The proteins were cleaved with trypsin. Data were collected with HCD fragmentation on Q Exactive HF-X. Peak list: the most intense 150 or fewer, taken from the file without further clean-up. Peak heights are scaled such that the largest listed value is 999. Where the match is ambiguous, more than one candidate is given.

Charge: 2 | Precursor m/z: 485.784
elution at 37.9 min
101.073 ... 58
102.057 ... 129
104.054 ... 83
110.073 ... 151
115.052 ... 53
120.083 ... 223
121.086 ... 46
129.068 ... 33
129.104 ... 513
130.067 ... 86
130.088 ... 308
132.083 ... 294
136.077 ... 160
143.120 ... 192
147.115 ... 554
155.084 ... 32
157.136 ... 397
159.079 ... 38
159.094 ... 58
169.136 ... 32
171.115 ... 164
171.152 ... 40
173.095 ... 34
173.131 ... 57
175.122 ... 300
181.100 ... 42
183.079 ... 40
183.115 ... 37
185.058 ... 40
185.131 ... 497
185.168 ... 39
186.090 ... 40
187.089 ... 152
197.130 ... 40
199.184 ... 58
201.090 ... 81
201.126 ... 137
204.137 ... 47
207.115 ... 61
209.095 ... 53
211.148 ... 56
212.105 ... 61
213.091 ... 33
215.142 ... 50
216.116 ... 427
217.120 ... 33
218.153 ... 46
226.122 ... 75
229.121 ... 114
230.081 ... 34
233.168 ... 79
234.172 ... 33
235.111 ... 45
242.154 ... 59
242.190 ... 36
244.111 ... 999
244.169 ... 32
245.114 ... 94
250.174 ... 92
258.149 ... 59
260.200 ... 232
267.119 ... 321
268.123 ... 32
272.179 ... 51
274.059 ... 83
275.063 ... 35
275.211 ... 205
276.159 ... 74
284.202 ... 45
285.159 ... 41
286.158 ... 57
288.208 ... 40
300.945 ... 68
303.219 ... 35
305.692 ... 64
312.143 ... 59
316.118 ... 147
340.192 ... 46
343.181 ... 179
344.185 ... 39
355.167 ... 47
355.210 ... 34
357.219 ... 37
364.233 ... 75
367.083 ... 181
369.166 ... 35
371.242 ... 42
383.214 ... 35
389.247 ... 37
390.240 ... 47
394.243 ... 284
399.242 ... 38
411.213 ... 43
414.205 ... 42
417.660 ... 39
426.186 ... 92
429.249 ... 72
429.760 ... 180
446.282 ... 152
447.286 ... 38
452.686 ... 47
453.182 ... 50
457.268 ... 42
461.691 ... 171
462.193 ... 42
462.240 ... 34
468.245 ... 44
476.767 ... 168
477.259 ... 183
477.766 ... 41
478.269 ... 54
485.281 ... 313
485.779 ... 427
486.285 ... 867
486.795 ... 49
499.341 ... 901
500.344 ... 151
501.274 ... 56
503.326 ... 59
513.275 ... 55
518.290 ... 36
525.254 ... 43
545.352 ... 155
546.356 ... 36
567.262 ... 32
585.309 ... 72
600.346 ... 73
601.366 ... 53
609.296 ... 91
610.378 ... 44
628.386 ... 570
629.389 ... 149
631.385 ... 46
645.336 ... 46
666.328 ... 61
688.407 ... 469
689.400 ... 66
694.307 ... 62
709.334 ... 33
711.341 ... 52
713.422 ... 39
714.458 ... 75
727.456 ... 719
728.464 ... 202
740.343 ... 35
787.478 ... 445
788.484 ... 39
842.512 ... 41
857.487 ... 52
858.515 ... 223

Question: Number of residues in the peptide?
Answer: Residues: 8.

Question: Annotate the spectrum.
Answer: 244.11 [b2]; 499.34 [y4]; 727.46 [y6]; 628.39 [y5]; 216.12 [a2]; 175.12 [y1]; 728.46 [y6 13C]; 343.18 [b3]; 500.34 [y4 13C]; 629.39 [y5 13C]; 102.06 [imm E]; 245.11 [b2 13C]; 250.17 [y4²⁺]; 364.23 [y6²⁺]; 305.69 [y5-H2O²⁺]; 159.09 [imm W]; 610.38 [y5-H2O]; 457.27 [y7²⁺]; 344.19 [b3 13C]; 303.22 [y2]; 217.12 [a2 13C]

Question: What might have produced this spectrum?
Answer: GWVEPVKR
How sure: strong

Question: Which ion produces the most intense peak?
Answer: m/z 244.111 is due to b2, that is, the first 2 residues (GW), charge 1+.

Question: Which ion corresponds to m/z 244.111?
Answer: m/z 244.111, ion b2, the first 2 residues (GW), charge 1+.

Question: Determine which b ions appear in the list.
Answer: b2 and b3.